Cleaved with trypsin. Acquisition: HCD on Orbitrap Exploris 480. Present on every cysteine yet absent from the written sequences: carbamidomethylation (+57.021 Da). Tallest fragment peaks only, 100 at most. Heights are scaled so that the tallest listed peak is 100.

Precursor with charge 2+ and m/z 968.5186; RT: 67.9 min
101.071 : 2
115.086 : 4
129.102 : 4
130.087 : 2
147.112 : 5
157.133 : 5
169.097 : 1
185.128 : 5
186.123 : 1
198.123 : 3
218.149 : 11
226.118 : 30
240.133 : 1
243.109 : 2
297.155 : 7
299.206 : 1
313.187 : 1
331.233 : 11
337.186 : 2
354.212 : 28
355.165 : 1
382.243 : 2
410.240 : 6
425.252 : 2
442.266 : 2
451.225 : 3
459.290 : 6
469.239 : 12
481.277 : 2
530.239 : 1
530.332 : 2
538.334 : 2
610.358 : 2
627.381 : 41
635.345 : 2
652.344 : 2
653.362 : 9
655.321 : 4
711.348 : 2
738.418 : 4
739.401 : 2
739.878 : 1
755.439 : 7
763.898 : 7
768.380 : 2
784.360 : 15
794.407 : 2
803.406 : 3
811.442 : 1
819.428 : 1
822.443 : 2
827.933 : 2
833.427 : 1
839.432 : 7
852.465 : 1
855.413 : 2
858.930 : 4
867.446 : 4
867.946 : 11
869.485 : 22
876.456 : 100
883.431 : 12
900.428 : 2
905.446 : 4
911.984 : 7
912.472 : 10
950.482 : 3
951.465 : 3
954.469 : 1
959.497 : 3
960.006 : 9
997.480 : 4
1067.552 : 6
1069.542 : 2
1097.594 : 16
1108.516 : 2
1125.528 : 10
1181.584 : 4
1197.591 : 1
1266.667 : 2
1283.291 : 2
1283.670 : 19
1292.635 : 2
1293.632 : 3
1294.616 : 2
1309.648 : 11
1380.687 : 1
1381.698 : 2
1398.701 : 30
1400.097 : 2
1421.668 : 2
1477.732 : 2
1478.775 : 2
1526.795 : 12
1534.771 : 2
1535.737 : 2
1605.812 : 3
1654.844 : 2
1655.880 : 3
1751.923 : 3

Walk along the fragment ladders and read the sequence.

Taking the precursor at m/z 968.5186 with its charge of 2+, we get a neutral mass of 1935.023 Da.

We read the y series from the C-terminus, starting from water plus a proton (19.018):
y1 147.112: +128.094 = K
y2 218.149: +71.037 = A
y3 331.233: +113.084 = L/I
y4 459.290: +128.057 = Q
y5 530.332: +71.042 = A
y6 627.381: +97.049 = P
y7 755.439: +128.058 = Q
y8 869.485: +114.046 = N
y10 1097.594: +228.109 = a gap (could be D + L/I, or E + V, or M + P, in either order)
y11 1283.670: +186.076 = W
y12 1398.701: +115.031 = D
y13 1526.795: +128.094 = K
y14 1654.844: +128.049 = Q
Mass difference, last y ion to MH+: 281.19 = residues not identified by this step

With a proton (1.007) as the starting point, the b ladder from the N-terminus reads:
b2 185.128: +184.121 = a gap (could be A + L/I, in either order)
b4 410.240: +225.112 = a gap (could be P + Q, in either order)
b5 538.334: +128.094 = K
b6 653.362: +115.028 = D
b7 839.432: +186.070 = W
b9 1067.552: +228.120 = a gap (could be D + L/I, or E + V, in either order)
b10 1181.584: +114.032 = N
b11 1309.648: +128.064 = Q
b13 1477.732: +168.084 = a gap (could be A + P, in either order)

b 185.128 plus y 1654.844 differs from the neutral mass plus two protons by 97.07 = P

From these steps alone: <184.121>PQKDW<228.120>NQPAQLAK. I and L are not distinguished.

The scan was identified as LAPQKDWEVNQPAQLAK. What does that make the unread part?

LA weighs 184.121, for the gap of 184.121.
EV weighs 228.111, for the gap of 228.120.
The peptide's calculated mass is 1935.021 Da.

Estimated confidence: high
Assignments: Q immonium = 101.071, y1-H2O = 129.102, y1-NH3 = 130.087, y1 = 147.112, a2 = 157.133, int. AP = 169.097, b2 = 185.128, int. PQ-CO = 198.123, y2 = 218.149, int. PQ = 226.118, int. NQ = 243.109, int. APQ = 297.155, int. AQL = 313.187, y3 = 331.233, int. PQK = 354.212, a4 = 382.243, b4 = 410.240, int. APQK = 425.252, y4-NH3 = 442.266, y4 = 459.290, int. PQKD = 469.239, int. PAQLA = 481.277, y5 = 530.332, b5 = 538.334, y6-NH3 = 610.358, y6 = 627.381, b6-H2O = 635.345, b6 = 653.362, b11²⁺ = 655.321, y7-NH3 = 738.418, y7 = 755.439, y13²⁺ = 763.898, int. PQKDWE = 784.360, b14-H2O²⁺ = 794.407, b14²⁺ = 803.406, a7 = 811.442, y14-NH3²⁺ = 819.428, y14²⁺ = 827.933, b7 = 839.432, y8-NH3 = 852.465, y15-H2O²⁺ = 867.446, y15-NH3²⁺ = 867.946, y8 = 869.485, y15²⁺ = 876.456, y16²⁺ = 911.984, b8-H2O = 950.482, b8-NH3 = 951.465, parent-H2O²⁺ = 959.497, parent-NH3²⁺ = 960.006, b9 = 1067.552, y10 = 1097.594, b10 = 1181.584, y11 = 1283.670, b11-NH3 = 1292.635, b11-NH3 iso1 = 1293.632, b11 = 1309.648, y12-H2O = 1380.687, y12-H2O iso1 = 1381.698, y12 = 1398.701, b13 = 1477.732, y13 = 1526.795, b14 = 1605.812, y14 = 1654.844, y15 = 1751.923